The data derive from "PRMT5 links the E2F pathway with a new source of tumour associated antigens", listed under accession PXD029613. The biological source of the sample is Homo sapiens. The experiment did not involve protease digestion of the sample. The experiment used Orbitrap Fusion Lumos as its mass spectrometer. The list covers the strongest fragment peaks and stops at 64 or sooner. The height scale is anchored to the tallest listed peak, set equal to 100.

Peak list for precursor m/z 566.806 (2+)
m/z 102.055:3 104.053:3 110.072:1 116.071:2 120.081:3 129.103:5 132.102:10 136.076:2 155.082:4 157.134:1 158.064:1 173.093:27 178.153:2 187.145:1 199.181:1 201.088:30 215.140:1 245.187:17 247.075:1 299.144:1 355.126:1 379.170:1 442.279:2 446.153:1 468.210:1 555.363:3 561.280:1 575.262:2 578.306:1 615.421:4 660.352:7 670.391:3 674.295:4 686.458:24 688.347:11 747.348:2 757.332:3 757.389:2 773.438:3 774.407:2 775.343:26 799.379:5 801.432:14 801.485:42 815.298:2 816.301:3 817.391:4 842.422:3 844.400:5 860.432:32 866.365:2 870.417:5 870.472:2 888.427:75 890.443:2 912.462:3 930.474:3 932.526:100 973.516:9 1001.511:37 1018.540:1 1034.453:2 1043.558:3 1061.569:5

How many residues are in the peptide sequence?
It has 10 residues.

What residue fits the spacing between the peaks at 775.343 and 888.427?
A residue mass of 113.084, that of leucine or isoleucine (L/I), matches the observed gap of 113.084.

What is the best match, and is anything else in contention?
1. AEMDARTILL	0.99

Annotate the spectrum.
102.055: Imm-E
104.053: Imm-M
132.102: y1
173.093: a2
187.145: int. TI-CO
201.088: b2
215.140: int. TI
245.187: y2
247.075: int. MD
379.170: b7-H2O++
442.279: int. ARTI
615.421: y5
674.295: b6
686.458: y6
747.348: a7
757.332: b7-H2O
775.343: b7
801.485: y7
860.432: a8
870.417: b8-H2O
888.427: b8
932.526: y8
973.516: a9
1001.511: b9
1043.558: y9-H2O
1061.569: y9

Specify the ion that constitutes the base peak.
The annotation at m/z 932.526 is y8, which stands for the last 8 residues (MDARTILL), charge 1+.

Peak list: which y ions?
y1, y2, y5, y6, y7, y8 and y9.

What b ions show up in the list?
b2, b6, b7, b8 and b9.

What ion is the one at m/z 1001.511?
It is b9 at m/z 1001.511: the first 9 residues (AEMDARTIL), charge 1+.